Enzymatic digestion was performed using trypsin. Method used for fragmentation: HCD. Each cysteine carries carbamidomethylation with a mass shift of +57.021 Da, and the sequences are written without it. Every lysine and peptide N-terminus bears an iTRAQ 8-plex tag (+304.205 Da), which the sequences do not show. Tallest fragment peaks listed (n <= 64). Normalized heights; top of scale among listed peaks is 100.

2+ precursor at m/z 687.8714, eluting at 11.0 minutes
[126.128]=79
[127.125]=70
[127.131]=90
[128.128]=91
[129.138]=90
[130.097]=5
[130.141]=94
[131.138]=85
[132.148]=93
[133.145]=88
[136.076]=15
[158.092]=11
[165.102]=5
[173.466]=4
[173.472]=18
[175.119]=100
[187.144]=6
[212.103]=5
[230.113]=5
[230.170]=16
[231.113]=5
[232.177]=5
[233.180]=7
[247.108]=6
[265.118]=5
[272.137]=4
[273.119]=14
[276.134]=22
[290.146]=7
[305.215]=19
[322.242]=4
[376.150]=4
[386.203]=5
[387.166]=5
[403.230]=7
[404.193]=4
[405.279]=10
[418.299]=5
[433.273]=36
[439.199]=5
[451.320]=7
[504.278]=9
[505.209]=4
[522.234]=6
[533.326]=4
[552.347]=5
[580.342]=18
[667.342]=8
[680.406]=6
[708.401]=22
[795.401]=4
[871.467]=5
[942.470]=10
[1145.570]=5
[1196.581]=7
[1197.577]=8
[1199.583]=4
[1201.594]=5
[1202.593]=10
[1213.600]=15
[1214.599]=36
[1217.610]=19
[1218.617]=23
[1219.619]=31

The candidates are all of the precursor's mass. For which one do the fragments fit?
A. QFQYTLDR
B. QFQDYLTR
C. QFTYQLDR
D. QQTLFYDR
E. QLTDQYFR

A

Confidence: secure, 99%
Matched peaks: 175.12 y1, 290.15 y2, 403.23 y3, 504.28 y4, 667.34 y5, 795.40 y6, 942.47 y7, 433.27 b1, 580.34 b2, 708.40 b3, 871.47 b4, 158.09 y1-NH3, 272.14 y2-H2O, 273.12 y2-NH3, 386.20 y3-NH3, 405.28 a1, 552.35 a2, 680.41 a3, 439.20 int(FQY), 136.08 imm Y, 305.22 cleaved tag